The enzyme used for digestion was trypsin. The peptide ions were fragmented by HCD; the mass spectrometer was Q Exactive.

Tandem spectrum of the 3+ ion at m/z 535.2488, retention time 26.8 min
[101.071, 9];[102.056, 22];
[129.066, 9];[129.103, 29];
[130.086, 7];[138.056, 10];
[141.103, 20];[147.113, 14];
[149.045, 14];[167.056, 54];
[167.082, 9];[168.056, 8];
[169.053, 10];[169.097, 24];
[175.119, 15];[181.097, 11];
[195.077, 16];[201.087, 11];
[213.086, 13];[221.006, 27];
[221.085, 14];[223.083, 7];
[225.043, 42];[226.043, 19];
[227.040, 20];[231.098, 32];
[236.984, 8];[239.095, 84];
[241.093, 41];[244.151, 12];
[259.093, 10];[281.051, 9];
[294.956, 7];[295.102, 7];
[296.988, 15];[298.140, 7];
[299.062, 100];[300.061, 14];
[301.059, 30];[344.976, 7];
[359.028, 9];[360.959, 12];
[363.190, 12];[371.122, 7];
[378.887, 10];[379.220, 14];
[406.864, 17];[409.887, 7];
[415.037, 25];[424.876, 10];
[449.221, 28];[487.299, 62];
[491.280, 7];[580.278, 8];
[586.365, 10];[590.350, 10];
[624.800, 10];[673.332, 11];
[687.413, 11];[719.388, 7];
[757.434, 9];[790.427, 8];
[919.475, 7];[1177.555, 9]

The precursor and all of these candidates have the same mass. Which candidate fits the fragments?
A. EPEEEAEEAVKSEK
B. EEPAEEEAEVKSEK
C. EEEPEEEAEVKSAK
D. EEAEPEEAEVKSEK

Option B. Matched b and y ions stand at 7 for A, 11 for B, 3 for C and 9 for D.

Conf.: 99%
What each peak is: y1 147.113, y3 363.190, y4 491.280, y5 590.350, y6 719.388, y7 790.427, y8 919.475, y10 1177.555, y11 2+ 624.800, y12 2+ 673.332, y12 3+ 449.221, b2 259.093, y1-H2O 129.103, y1-NH3 130.086, y10-H2O 2+ 580.278, a1 102.056, a2 231.098